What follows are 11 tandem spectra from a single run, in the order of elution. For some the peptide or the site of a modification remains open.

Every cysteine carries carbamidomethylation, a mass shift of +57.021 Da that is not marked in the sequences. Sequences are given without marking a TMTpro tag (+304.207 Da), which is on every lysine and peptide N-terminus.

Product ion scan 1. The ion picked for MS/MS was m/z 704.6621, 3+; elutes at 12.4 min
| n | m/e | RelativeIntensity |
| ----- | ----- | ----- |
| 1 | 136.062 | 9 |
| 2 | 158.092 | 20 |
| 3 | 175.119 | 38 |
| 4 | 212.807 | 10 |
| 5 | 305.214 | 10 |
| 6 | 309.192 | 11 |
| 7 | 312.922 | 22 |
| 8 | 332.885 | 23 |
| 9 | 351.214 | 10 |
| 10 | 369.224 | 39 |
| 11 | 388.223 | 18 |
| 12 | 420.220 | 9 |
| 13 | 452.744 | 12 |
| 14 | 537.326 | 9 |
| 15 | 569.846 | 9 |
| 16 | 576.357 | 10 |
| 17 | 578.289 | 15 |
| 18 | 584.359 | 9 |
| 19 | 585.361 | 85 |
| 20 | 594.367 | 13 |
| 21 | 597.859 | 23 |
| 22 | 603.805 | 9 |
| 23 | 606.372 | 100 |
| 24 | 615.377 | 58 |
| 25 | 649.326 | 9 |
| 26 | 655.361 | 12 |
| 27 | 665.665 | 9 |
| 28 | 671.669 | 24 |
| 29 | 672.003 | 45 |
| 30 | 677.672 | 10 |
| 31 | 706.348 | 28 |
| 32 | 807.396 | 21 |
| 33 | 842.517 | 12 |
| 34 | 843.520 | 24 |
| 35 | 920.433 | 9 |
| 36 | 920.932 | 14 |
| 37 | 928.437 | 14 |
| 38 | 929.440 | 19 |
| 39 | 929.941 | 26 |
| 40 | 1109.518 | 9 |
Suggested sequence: SRTGS(ph)ESSQTGASATSGR as its M+1 isotope (prob. 0.55); S(ph)RTGSESSQTGASATSGR as its M+1 isotope (prob. 0.20); SRT(ph)GSESSQTGASATSGR as its M+1 isotope (prob. 0.15)
Too few site-determining ions to place the modification firmly.
Protein match: Eukaryotic translation initiation factor 4B (Eif4b, Q8BGD9)
Protein's organism: Mus musculus
Peak labels (top candidate):
175.119  y1 +R
420.220  y4 +TSG
578.289  y6 +SA
649.326  y7 +A
706.348  y8 +G
807.396  y9 +T
1109.518  y12 +SSQ
158.092  y1-NH3
388.223  b5-H3PO4++
452.744  b6-H3PO4++
603.805  b9-H3PO4++
671.669  precursor-H3PO4+++
305.214  tag ion
672.003  precursor-H3PO4+++ iso1

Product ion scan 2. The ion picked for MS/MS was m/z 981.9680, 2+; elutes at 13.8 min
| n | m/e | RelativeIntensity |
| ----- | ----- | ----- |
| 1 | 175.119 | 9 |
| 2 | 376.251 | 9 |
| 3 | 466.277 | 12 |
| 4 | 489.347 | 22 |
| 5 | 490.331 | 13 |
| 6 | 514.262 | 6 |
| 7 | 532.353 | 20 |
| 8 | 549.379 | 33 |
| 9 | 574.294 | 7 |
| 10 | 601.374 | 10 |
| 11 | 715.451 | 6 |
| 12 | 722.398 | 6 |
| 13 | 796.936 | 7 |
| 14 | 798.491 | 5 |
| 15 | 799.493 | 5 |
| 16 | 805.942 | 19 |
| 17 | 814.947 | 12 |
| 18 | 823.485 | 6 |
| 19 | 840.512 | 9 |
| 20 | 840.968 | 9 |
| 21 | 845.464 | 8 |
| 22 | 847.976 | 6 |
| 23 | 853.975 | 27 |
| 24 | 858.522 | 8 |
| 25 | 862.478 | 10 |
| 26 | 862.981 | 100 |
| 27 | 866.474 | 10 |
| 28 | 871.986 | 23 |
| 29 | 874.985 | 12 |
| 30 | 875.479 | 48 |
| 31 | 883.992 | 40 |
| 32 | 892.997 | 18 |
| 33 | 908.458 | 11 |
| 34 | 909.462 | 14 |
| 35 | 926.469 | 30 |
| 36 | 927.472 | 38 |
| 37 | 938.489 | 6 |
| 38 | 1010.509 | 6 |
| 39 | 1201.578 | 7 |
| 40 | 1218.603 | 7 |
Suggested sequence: ARS(ph)RT(ph)PPSAPSQSR as its M+1 isotope (prob. 0.80)
Peak labels:
175.119  y1 +R
574.294  y5
926.469  y9
376.251  b1 +A
532.353  b2 +R
908.458  y9-H2O
601.374  b3-H3PO4
938.489  b5-H3PO4
909.462  y9-H2O iso1
927.472  y9 iso1

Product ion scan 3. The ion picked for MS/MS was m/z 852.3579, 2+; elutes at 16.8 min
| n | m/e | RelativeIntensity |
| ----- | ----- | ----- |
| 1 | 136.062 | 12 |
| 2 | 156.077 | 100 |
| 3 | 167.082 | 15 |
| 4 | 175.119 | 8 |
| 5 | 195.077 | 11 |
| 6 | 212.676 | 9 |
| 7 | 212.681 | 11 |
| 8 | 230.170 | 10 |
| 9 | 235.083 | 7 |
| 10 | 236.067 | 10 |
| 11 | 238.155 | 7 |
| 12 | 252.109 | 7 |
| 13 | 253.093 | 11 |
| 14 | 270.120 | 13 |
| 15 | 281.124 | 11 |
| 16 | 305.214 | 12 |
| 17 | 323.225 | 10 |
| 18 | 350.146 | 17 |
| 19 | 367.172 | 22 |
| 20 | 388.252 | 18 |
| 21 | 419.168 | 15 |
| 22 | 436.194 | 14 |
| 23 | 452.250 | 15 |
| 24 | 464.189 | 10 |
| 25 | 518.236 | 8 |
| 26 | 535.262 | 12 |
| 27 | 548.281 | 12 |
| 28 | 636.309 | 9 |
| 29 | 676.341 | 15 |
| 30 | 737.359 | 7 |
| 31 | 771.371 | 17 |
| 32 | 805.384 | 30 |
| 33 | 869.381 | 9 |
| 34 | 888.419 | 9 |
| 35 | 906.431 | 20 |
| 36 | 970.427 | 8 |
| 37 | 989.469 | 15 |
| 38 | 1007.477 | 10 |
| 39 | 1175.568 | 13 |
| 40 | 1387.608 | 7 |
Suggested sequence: M(ox)CQETTVS(ph)PNH (prob. 0.98)
Modified residues: oxidation on M1 and phosphorylation on S8
Protein match: Hemogen (Hemgn, Q9ERZ0)
Protein's organism: Mus musculus
Peak labels:
156.077  y1 +H
270.120  y2 +N
367.172  y3 +P
452.250  b1 +M(ox)
869.381  b4 +CQE
970.427  b5 +T
252.109  y2-H2O
253.093  y2-NH3
350.146  y3-NH3
436.194  y4-H3PO4
535.262  y5-H3PO4
636.309  y6-H3PO4
737.359  y7-H3PO4
548.281  b2-CH4SO
676.341  b3-CH4SO
805.384  b4-CH4SO
906.431  b5-CH4SO
1007.477  b6-CH4SO
305.214  tag ion

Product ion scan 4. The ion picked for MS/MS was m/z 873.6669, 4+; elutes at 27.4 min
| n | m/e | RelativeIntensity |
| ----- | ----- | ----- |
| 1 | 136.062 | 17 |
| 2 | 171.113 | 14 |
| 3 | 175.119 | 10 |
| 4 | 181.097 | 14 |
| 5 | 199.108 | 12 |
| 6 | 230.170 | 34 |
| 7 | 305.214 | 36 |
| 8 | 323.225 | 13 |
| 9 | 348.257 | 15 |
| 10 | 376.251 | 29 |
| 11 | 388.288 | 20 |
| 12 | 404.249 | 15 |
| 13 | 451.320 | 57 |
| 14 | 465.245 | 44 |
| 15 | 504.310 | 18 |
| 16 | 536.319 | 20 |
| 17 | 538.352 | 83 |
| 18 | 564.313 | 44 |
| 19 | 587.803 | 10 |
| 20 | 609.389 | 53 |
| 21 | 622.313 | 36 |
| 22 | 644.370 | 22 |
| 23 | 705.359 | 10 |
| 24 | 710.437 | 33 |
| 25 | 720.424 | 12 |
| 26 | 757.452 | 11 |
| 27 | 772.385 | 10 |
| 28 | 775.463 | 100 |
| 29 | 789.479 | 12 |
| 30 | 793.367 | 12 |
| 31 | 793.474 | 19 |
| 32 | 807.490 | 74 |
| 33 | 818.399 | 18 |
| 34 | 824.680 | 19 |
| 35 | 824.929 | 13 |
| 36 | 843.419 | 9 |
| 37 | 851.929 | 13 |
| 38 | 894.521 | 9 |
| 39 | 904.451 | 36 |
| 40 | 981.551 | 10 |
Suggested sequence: CVPQDNRS(ph)PHRS(ph)PVQSAESSPTASK as its M+1 isotope (prob. 0.70); CVPQDNRS(ph)PHRSPVQS(ph)AESSPTASK as its M+1 isotope (prob. 0.15)
Too few site-determining ions to place the modification firmly.
Protein match: Testis-expressed protein 2 (Tex2, Q6ZPJ0)
Protein's organism: Mus musculus
Peak labels (top candidate):
451.320  y1 +K
538.352  y2 +S
609.389  y3 +A
710.437  y4 +T
807.490  y5 +P
404.249  y5++
894.521  y6 +S
981.551  y7 +S
465.245  b1 +C
564.313  b2 +V
904.451  b5 +PQD
587.803  b7++ +NR
789.479  y5-H2O
622.313  b8-H3PO4++
536.319  a2
171.113  PT-CO internal
181.097  PT-H2O internal
199.108  PT internal
305.214  tag ion

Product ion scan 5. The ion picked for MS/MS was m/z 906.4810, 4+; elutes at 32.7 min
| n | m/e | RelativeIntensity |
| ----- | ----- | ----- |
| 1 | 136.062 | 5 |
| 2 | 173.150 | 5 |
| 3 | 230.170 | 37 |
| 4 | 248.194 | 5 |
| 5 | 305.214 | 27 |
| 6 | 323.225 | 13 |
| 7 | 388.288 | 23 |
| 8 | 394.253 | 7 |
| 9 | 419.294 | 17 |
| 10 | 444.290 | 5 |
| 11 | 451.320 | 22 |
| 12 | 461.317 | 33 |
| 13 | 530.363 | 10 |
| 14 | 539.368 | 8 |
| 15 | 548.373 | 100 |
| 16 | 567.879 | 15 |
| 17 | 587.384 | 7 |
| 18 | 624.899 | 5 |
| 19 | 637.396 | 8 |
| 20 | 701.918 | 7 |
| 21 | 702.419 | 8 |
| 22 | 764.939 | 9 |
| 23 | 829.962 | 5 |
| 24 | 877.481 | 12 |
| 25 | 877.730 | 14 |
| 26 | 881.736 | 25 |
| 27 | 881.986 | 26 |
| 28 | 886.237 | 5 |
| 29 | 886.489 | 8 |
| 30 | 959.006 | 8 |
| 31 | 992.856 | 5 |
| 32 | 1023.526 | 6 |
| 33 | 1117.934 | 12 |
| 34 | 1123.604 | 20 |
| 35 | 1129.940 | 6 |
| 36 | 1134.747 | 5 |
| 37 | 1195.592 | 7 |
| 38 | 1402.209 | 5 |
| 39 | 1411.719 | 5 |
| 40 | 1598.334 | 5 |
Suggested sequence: RPPKGEEGS(ph)EEEETENGPKPK as its M+2 isotope (prob. 0.65); RPPKGEEGS(ph)EEEETEN(deam)GPKPK as its M+1 isotope (prob. 0.20)
The extra dalton could be deamidation or an isotope peak.
Protein match: RNA polymerase-associated protein CTR9 homolog (Ctr9, Q62018)
Protein's organism: Mus musculus
Peak labels (top candidate):
451.320  y1 +K
548.373  y2 +P
539.368  y4++ +PK
1134.747  y5 +G
567.879  y5++
624.899  y6++ +N
461.317  b1 +R
637.396  b6++
701.918  b7++ +E
530.363  y2-H2O
764.939  b9-H3PO4++
587.384  PKG internal
305.214  tag ion
702.419  b7++ iso1

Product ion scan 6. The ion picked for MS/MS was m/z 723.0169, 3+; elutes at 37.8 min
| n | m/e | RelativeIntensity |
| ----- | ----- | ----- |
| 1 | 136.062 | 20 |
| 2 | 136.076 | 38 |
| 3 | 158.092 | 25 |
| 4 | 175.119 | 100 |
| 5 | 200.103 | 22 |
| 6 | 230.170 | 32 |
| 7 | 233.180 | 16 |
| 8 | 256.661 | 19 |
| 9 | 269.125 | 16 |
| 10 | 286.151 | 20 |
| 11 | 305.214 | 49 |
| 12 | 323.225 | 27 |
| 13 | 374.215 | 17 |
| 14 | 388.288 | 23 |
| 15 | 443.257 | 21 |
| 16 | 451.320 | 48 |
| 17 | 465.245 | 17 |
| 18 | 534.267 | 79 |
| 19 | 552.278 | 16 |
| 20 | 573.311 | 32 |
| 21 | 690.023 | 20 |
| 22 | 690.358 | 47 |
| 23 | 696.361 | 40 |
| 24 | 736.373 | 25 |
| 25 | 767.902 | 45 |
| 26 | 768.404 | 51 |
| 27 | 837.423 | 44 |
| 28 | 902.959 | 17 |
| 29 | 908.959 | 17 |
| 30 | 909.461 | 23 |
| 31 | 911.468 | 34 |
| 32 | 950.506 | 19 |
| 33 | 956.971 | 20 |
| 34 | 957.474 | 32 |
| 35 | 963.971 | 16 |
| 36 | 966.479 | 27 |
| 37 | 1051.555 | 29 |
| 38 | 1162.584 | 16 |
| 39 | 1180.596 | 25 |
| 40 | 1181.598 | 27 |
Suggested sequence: CS(ph)PTRETLTYAQAQR as its M+1 isotope (prob. 0.95)
Modified residues: phosphorylation on S2
Protein match: Bromodomain and PHD finger-containing protein 3 (Brpf3, B2KF05)
Protein's organism: Mus musculus
Peak labels:
175.119  y1 +R
374.215  y3 +AQ
573.311  y5 +AQ
736.373  y6 +Y
837.423  y7 +T
950.506  y8 +L
1051.555  y9 +T
1180.596  y10 +E
767.902  y13++ +PTR
465.245  b1 +C
158.092  y1-NH3
286.151  y2-NH3
1162.584  y10-H2O
534.267  b2-H3PO4
690.023  precursor-H3PO4+++
200.103  AQ internal
136.076  immonium Y
305.214  tag ion
690.358  precursor-H3PO4+++ iso1
768.404  y13++ iso1
1181.598  y10 iso1

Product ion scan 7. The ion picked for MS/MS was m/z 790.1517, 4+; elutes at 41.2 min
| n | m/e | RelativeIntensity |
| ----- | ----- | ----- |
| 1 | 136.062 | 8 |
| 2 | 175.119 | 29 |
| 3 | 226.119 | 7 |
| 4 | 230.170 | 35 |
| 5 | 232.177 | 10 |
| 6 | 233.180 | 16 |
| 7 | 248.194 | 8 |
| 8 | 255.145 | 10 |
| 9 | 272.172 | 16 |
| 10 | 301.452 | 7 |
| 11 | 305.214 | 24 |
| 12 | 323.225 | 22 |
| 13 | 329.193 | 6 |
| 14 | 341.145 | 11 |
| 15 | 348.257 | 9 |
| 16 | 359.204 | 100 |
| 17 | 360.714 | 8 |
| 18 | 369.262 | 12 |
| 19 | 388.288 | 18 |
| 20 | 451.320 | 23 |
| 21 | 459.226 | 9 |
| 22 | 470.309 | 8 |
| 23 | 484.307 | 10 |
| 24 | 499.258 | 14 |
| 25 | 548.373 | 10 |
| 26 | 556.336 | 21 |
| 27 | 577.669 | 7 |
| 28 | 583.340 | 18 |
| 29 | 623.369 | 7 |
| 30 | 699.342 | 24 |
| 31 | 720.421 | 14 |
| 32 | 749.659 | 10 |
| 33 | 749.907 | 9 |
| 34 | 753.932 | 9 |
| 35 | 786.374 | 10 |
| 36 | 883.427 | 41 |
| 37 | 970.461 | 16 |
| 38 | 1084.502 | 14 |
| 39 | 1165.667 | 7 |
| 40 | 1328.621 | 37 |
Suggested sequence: KTEM(ox)DKS(ph)PFNSPSPQDSPR as its M+1 isotope (prob. 0.98)
Modified residues: oxidation on M4 and phosphorylation on S7
Protein match: Nuclear factor 1 C-type (Nfic, P70255)
Protein's organism: Mus musculus
Peak labels:
175.119  y1 +R
272.172  y2 +P
359.204  y3 +S
699.342  y6 +PQD
786.374  y7 +S
883.427  y8 +P
970.461  y9 +S
1084.502  y10 +N
1328.621  y12 +PF
369.262  b1++ +K
484.307  b3++ +TE
255.145  y2-NH3
1165.667  b5-CH4SO
226.119  PQ internal
341.145  PQD internal
305.214  tag ion

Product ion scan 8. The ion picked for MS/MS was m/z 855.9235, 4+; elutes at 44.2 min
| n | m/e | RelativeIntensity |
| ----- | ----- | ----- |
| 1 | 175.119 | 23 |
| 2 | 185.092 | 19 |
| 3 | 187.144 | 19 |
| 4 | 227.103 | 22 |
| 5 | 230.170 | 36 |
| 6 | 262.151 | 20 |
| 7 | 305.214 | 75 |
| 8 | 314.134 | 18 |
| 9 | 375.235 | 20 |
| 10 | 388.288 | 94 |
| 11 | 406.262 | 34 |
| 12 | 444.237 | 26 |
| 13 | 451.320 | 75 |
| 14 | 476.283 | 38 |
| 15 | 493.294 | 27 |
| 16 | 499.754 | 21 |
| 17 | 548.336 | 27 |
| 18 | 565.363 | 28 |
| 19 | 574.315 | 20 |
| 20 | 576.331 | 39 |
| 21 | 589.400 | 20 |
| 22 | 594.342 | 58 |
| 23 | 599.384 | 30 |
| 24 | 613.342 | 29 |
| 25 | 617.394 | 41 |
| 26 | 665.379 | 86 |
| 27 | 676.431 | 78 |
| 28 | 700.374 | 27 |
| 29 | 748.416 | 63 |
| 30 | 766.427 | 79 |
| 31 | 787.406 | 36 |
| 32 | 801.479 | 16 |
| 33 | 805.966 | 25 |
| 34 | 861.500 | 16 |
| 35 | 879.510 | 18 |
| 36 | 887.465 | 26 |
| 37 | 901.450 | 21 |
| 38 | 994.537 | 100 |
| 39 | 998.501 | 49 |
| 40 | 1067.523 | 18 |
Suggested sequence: TSTATIDPSKPSPESM(ox)S(ph)PNSSHTLSR as its M+1 isotope (prob. 0.90); TSTATIDPSKPS(ph)PESM(ox)SPNSSHTLSR as its M+1 isotope (prob. 0.05)
Too few site-determining ions to place the modification firmly.
Modified residues: oxidation on M16 and phosphorylation on S17
Protein match: Ribosomal RNA-processing protein 8 (Rrp8, Q9DB85)
Protein's organism: Mus musculus
Peak labels (top candidate):
175.119  y1 +R
262.151  y2 +S
375.235  y3 +L
476.283  y4 +T
613.342  y5 +H
700.374  y6 +S
787.406  y7 +S
901.450  y8 +N
998.501  y9 +P
499.754  y9++
406.262  b1 +T
493.294  b2 +S
594.342  b3 +T
665.379  b4 +A
766.427  b5 +T
879.510  b6 +I
994.537  b7 +D
805.966  b10++ +PSK
1067.523  y10-H3PO4
576.331  b3-H2O
748.416  b5-H2O
861.500  b6-H2O
185.092  PS internal
227.103  PE internal
314.134  SPE internal
599.384  PSK-H2O internal
617.394  PSK internal
801.479  PSKPS internal
305.214  tag ion

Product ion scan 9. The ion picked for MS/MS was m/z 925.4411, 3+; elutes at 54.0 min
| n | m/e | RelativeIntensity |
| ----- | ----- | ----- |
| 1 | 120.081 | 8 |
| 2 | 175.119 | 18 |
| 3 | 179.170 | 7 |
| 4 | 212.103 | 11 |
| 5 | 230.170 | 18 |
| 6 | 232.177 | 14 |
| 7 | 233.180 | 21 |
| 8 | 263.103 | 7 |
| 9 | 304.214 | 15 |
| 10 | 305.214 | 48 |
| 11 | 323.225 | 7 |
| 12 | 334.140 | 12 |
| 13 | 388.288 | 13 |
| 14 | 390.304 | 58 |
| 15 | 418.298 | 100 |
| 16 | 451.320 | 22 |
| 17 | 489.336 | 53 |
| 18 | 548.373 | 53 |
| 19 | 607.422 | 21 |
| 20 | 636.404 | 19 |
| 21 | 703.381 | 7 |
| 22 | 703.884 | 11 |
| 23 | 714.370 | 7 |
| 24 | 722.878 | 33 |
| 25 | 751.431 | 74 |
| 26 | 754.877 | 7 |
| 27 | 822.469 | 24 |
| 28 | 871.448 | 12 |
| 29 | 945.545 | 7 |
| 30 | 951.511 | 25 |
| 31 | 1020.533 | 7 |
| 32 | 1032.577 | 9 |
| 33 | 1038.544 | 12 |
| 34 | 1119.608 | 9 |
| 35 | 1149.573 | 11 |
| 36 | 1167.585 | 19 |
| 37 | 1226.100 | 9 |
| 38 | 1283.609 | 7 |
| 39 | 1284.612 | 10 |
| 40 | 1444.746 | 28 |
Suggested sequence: IAFDAESEPNNSSGS(ph)M(ox)EKR as its M+1 isotope (prob. 0.40); IAFDAESEPNNSS(ph)GSM(ox)EKR as its M+1 isotope (prob. 0.30); IAFDAESEPNNS(ph)SGSM(ox)EKR as its M+1 isotope (prob. 0.30)
Too few site-determining ions to place the modification firmly.
Protein match: Engulfment and cell motility protein 1 (Elmo1, Q8BPU7)
Protein's organism: Mus musculus
Peak labels (top candidate):
175.119  y1 +R
607.422  y2 +K
304.214  y2++
418.298  b1 +I
489.336  b2 +A
636.404  b3 +F
751.431  b4 +D
822.469  b5 +A
951.511  b6 +E
1038.544  b7 +S
1167.585  b8 +E
754.877  y11-H3PO4++
1020.533  b7-H2O
1149.573  b8-H2O
390.304  a1
212.103  PN internal
263.103  FD internal
334.140  AFD internal
120.081  immonium F
305.214  tag ion

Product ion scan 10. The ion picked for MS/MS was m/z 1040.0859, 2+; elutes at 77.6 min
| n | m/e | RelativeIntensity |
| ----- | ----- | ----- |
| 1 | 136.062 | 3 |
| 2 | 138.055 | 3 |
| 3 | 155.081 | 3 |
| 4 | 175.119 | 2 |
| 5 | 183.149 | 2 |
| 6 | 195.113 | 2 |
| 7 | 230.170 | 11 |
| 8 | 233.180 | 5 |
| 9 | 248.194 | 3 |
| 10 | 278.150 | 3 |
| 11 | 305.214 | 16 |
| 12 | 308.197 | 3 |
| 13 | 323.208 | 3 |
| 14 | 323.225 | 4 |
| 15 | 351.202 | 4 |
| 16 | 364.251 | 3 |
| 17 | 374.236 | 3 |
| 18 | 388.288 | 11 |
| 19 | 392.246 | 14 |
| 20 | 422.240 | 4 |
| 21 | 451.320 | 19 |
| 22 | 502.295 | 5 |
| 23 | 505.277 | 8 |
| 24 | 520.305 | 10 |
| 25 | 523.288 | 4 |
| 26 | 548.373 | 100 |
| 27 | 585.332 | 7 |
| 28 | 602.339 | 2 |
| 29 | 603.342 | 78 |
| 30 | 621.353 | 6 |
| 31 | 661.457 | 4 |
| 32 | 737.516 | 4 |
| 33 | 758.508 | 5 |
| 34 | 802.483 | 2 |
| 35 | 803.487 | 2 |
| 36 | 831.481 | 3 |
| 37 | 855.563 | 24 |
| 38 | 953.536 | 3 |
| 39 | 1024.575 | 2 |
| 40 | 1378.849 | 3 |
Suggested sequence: SQTPPGVAT(ph)PPIPK as its M+1 isotope (prob. 0.50); SQT(ph)PPGVATPPIPK as its M+1 isotope (prob. 0.45)
Too few site-determining ions to place the modification firmly.
Protein match: Mediator of RNA polymerase II transcription subunit 1 (Med1, Q925J9)
Protein's organism: Mus musculus
Peak labels (top candidate):
451.320  y1 +K
548.373  y2 +P
661.457  y3 +I
758.508  y4 +P
855.563  y5 +P
392.246  b1 +S
520.305  b2 +Q
621.353  b3 +T
502.295  b2-H2O
603.342  b3-H2O
953.536  b7-H2O
1024.575  b8-H2O
364.251  a1
155.081  PG internal
195.113  PP internal
308.197  PPI internal
351.202  PPGV internal
422.240  PPGVA internal
305.214  tag ion

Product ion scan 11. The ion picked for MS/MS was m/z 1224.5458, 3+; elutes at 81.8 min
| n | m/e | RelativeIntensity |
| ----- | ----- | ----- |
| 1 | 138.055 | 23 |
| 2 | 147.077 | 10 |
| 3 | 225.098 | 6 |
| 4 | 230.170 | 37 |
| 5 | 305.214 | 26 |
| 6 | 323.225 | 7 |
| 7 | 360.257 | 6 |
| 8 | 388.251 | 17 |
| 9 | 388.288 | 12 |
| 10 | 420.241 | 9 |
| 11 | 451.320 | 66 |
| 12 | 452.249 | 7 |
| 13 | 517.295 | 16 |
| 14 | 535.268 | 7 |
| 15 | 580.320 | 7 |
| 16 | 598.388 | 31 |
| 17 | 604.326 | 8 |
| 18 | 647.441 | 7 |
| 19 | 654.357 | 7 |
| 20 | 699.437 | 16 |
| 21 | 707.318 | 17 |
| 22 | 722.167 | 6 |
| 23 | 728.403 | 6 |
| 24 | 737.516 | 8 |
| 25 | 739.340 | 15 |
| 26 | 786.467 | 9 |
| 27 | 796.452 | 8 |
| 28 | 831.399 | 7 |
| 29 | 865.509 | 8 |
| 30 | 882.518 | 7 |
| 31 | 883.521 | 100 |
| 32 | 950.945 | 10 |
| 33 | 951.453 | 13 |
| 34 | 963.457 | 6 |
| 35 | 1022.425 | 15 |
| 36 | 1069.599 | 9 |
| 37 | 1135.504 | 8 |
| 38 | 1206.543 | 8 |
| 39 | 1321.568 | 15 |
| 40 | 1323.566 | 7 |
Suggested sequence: M(ox)ES(ph)TEENEDRLATSS(ph)PEQSWPSTFK as its M+1 isotope (prob. 0.20); M(ox)ES(ph)TEENEDRLATSSPEQS(ph)WPSTFK as its M+1 isotope (prob. 0.10); M(ox)EST(ph)EENEDRLATSS(ph)PEQSWPSTFK as its M+1 isotope (prob. 0.10); M(ox)ES(ph)TEENEDRLATS(ph)SPEQSWPSTFK as its M+1 isotope (prob. 0.05)
Too few site-determining ions to place the modification firmly.
Peak labels (top candidate):
451.320  y1 +K
598.388  y2 +F
699.437  y3 +T
786.467  y4 +S
883.521  y5 +P
1069.599  y6 +W
452.249  b1 +M(ox)
865.509  y5-H2O
517.295  b2-CH4SO
305.214  tag ion

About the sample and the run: Source organism: Mus musculus. Cells were lysed, digested, desalted and labelled with TMT16, then pooled. The pool was separated by high-pH HPLC into 40 fractions concatenated to 20. Phosphopeptides were enriched with TiO2 and analysed on a Q Exactive HF. Conditions of this sample: run type: fraction series; material: leukemia cells from xenograft; health: CRLF2-rearranged Ph-like B-cell acute lymphoblastic leukemia; treatment: ruxolitinib in vivo; extract: TiO2 phosphopeptide enrichment; mixed channels: ruxolitinib 0, 3, 7, 28, 56 days in two xenograft models; fraction: 2. Protease used: trypsin. Instrument: Q Exactive HF (fragmentation by HCD).